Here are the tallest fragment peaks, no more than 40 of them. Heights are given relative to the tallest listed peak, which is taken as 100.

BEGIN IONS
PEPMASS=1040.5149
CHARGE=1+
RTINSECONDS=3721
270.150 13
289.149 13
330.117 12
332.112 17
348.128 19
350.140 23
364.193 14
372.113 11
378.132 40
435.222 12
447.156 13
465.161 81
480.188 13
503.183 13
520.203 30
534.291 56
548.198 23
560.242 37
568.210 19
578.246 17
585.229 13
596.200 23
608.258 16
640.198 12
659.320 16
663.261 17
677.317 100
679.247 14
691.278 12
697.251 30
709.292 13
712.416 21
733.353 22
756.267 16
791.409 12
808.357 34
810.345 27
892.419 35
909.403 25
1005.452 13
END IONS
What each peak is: 364.193 is y3; 677.317 is b6; 808.357 is b7; 909.403 is b8; 608.258 is y5-H2O; 810.345 is y7-H2O; 659.320 is b6-H2O; 330.117 is DMT-H2O internal; 348.128 is DMT internal; 378.132 is DFD internal
Best match: VISDFDMTL (90%)
Modifications: none
Precursor error: +17.3 ppm
Share of listed intensity explained: 32%
Cleavages seen: 3 of 8
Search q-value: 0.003
Protein: 7-methylguanosine phosphate-specific 5'-nucleotidase (NT5C3B, Q969T7)
Residues: 38-46
Taxon: Homo sapiens
Observed mass: 1039.508 Da
Probably co-isolated: DFSDIMVTI (1+, m/z 1040.50): 350.140 is b3; 465.161 is b4; 578.246 is b5; 709.292 is b6

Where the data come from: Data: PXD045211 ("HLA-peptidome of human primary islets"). The sample analysed here came from Homo sapiens. Sample conditions: material: pancreatic islets; clinical group: non-diabetic donor; treatment: none (untreated); extract: HLA class I-bound peptides (W6/32 immunoprecipitation). The peptides were measured without protease digestion. The data come from timsTOF SCP.